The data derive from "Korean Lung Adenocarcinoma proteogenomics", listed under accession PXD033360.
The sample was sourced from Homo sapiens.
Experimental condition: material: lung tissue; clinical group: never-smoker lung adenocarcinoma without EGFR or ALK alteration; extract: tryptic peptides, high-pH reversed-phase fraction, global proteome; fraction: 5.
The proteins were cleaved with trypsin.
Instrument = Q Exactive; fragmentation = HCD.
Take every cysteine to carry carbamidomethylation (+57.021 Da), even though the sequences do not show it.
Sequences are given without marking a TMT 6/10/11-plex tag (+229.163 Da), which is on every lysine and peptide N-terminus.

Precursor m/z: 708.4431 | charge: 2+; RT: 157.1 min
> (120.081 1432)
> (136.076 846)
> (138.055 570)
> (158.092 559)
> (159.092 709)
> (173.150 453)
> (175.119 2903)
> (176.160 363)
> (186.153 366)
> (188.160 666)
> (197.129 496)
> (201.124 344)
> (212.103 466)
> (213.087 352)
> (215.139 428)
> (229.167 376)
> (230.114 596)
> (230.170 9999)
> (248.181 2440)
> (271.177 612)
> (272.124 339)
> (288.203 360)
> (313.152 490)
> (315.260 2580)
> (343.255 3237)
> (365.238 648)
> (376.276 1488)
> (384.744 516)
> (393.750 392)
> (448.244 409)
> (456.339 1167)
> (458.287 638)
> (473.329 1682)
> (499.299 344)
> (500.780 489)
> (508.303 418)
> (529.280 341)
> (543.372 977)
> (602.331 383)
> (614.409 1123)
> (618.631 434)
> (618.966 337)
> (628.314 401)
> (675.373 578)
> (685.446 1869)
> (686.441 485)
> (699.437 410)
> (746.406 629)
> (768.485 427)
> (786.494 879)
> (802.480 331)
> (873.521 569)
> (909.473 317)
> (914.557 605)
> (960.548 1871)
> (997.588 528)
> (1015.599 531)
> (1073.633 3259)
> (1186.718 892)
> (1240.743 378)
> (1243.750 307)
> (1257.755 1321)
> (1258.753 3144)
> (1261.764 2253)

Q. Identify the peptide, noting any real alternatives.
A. ILSAATQTLLR
Conf.: confident
Also possible: n/a

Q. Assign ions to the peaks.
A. 175.119 [y1] | 288.203 [y2] | 802.480 [y7] | 873.521 [y8] | 960.548 [y9] | 1073.633 [y10] | 343.255 [b1] | 456.339 [b2] | 543.372 [b3] | 614.409 [b4] | 685.446 [b5] | 786.494 [b6] | 914.557 [b7] | 1015.599 [b8] | 158.092 [y1-NH3] | 271.177 [y2-NH3] | 768.485 [b6-H2O] | 997.588 [b8-H2O] | 315.260 [a1] | 699.437 [parent-H2O 2+] | 212.103 [internal SAA-H2O] | 230.114 [internal SAA] | 230.170 [whole tag]

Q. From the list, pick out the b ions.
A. b1, b2, b3, b4, b5, b6, b7 and b8.

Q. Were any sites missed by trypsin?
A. None present.